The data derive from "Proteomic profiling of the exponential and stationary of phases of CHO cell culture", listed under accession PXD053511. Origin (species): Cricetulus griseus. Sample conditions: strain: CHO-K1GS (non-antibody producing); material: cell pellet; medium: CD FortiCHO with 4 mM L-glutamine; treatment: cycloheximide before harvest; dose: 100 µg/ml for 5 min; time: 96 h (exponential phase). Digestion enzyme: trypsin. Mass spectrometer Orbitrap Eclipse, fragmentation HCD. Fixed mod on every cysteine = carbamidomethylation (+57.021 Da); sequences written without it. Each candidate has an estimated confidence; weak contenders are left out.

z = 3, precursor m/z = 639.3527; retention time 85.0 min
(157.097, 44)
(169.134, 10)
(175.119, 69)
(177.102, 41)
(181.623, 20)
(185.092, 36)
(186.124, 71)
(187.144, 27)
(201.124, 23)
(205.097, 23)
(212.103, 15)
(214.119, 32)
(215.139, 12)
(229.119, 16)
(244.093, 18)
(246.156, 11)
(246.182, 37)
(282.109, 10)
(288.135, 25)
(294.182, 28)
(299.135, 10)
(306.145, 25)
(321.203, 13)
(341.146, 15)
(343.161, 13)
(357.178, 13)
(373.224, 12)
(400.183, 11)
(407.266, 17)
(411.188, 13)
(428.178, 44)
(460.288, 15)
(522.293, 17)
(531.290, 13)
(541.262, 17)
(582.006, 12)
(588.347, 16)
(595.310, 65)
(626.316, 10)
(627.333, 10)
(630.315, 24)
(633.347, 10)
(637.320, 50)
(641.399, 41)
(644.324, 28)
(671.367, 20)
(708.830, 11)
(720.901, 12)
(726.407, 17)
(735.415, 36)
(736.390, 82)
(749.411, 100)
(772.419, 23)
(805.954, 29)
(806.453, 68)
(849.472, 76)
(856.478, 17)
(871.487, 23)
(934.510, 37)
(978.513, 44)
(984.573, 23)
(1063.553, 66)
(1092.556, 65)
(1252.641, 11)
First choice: GFTLGVEDILVKPDADVK
Probability correct: 0.99
Elemental formula: C87H142N20O28; Mass error: +3.1 ppm; Backbone bonds with an ion: 10 of 17; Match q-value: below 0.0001; Precursor neutral mass: 1915.036 Da; Residues the ladder does not order: G1-F2, E7-I9, P13-D16, V17-K18
Peak assignments: a2 (177.10) | b2 (205.10) | y2 (246.18) | b3-18 (288.14) | b3 (306.15) | y6-18 (626.32) | precursor-18(3+) (633.35) | y6 (644.32) | y12(2+) (671.37) | y13(2+) (720.90) | y14(2+) (749.41) | y7 (772.42) | y15(2+) (805.95) | y16(2+) (856.48) | y8 (871.49) | y9 (984.57)
Another precursor seems to contribute: SPNELVDDLFK, 2+, precursor 638.83. Ions: b2 (185.09) | y2 (294.18) | b3 (299.14) | y3 (407.27) | b4 (428.18) | y4 (522.29) | b5 (541.26) | y5 (637.32) | y6 (736.39) | y7 (849.47) | y8 (978.51) | y9 (1092.56)